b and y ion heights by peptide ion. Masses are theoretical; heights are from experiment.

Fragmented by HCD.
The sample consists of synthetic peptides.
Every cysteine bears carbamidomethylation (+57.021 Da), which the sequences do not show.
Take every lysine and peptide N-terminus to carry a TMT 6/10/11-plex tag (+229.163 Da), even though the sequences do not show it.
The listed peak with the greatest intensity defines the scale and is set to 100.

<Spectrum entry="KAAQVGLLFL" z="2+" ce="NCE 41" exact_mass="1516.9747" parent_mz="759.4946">
<mass_to_charge>1126.735 1013.651 956.629 857.561 729.502 658.465 620.413 587.428 563.871 507.329 478.818 279.170</mass_to_charge>
<rel>2 7 2 6 3 3 2 5 18 100 22 6</rel>
<ion>"b7" "b6" "b5" "b4" "b3" "b2" "b8++" "b1" "b7++" "b6++" "b5++" "y2"</ion>
</Spectrum>

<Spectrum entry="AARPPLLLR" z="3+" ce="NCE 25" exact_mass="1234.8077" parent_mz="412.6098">
<mass_to_charge>708.477 611.424 531.355 528.346 514.371 474.813 468.311 418.271 401.287 372.244 354.742 313.203 306.216 301.207 288.203 264.676 175.119</mass_to_charge>
<rel>42 24 50 10 10 46 3 12 22 11 51 2 8 6 5 100 49</rel>
<ion>"y6" "y5" "b8++" "b3" "y4" "b7++" "y8++" "b6++" "y3" "b2" "y6++" "b4++" "y5++" "b1" "y2" "b3++" "y1"</ion>
</Spectrum>

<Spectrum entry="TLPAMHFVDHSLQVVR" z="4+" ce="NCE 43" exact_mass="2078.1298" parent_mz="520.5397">
<mass_to_charge>1241.655 1199.653 1052.585 1027.560 953.516 880.491 838.489 743.432 701.430 689.861 621.331 614.398 612.392 600.330 563.818 541.355 526.796 514.283 501.314 489.254 477.262 460.243 444.302 440.749 419.748 373.256 331.218 274.187 175.119</mass_to_charge>
<rel>1 3 5 1 7 3 12 59 24 2 34 24 74 2 6 7 2 13 32 2 2 4 100 37 5 23 36 11 35</rel>
<ion>"b9" "y10" "y9" "b7" "y8" "b6" "y7" "b5" "y6" "b10++" "b9++" "y5" "b4" "y10++" "b8++" "b3" "y9++" "b7++" "y4" "b11+++" "y8++" "b10+++" "b2" "b6++" "y7++" "y3" "b1" "y2" "y1"</ion>
</Spectrum>

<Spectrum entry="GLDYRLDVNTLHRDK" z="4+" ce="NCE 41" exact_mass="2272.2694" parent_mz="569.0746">
<mass_to_charge>947.551 798.463 745.414 720.412 688.872 678.366 663.870 638.348 606.357 586.999 581.327 556.822 531.793 515.303 499.801 491.303 474.279 449.277 417.737 400.276 392.735 376.276 324.206 287.192</mass_to_charge>
<rel>2 2 2 9 4 3 11 4 21 79 13 7 10 100 2 12 3 3 5 10 4 35 2 6</rel>
<ion>"b6" "y11++" "b11++" "y10++" "b10++" "b4" "y9++" "b9++" "y8++" "y12+++" "b8++" "y7++" "b7++" "b3" "y6++" "y2" "b6++" "y5++" "b5++" "b2" "y4++" "y1" "y3++" "b1"</ion>
</Spectrum>

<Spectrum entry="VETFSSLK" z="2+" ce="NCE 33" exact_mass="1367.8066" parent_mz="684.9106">
<mass_to_charge>1040.583 993.545 911.540 880.461 810.492 793.429 706.397 663.424 576.392 559.329 489.360 458.281 376.276 329.239</mass_to_charge>
<rel>100 28 70 33 45 29 29 66 31 40 28 71 73 81</rel>
<ion>"y7" "b7" "y6" "b6" "y5" "b5" "b4" "y4" "y3" "b3" "y2" "b2" "y1" "b1"</ion>
</Spectrum>

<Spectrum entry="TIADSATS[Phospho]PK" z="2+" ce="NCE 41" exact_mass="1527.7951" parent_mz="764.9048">
<mass_to_charge>889.483 788.435 717.398 630.366 515.339 473.328 444.302 376.276 331.218</mass_to_charge>
<rel>3 14 29 81 22 100 43 44 96</rel>
<ion>"b7" "b6" "b5" "b4" "b3" "y2" "b2" "y1" "b1"</ion>
</Spectrum>

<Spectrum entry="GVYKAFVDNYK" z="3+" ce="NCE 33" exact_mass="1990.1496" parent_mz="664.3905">
<mass_to_charge>1085.583 1014.546 867.477 808.448 803.456 768.409 726.916 721.924 669.895 653.382 612.381 562.847 539.339 489.313 453.794 386.260 376.276 287.192</mass_to_charge>
<rel>7 7 15 9 17 25 14 5 100 57 25 35 10 16 11 8 26 3</rel>
<ion>"y7" "y6" "y5" "b10++" "y9++" "y4" "b9++" "y8++" "b8++" "y3" "b7++" "b6++" "y2" "b5++" "b4++" "b2" "y1" "b1"</ion>
</Spectrum>